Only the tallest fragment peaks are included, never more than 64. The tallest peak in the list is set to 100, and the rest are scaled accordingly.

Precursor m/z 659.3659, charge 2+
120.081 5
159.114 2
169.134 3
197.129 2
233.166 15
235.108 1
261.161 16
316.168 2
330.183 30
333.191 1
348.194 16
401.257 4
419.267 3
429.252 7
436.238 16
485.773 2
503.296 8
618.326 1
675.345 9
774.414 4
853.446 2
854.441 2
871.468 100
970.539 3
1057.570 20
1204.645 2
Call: IFSVPVGDAVTGR
Probability: 99%
Elemental formula: C59H96N16O18 | Theoretical neutral mass: 1316.7089 Da | Error: +6.4 ppm | Protein: ATP synthase subunit alpha (atpA, A0A4P6HP40) | Position in protein: 94-106 | Order not fixed by the main ion series: A9-V10, T11-R13
Identified fragments:
y9	871.47
b3-H2O	330.18
y11	1057.57
b3	348.19
b2	261.16
y9++	436.24
a2	233.17
y7	675.35
y5	503.30
b4-H2O	429.25
immonium F	120.08
y8	774.41
y10	970.54
internal VP-CO	169.13
y9-NH3	854.44
internal VP	197.13
y10++	485.77
y12	1204.65
internal FS	235.11
y6	618.33
y3	333.19

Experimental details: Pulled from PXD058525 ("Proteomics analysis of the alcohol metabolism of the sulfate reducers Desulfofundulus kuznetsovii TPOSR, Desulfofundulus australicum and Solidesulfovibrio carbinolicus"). The sample: material: cells; genotype: wild type; treatment: electron donor: ethanol; dose: 20 mM; medium: sulfate basal medium with cobalt and vitamin B12; time: mid-exponential phase. Digested with trypsin. The fragmentation method was HCD, and the measurements were made on Orbitrap Exploris 480.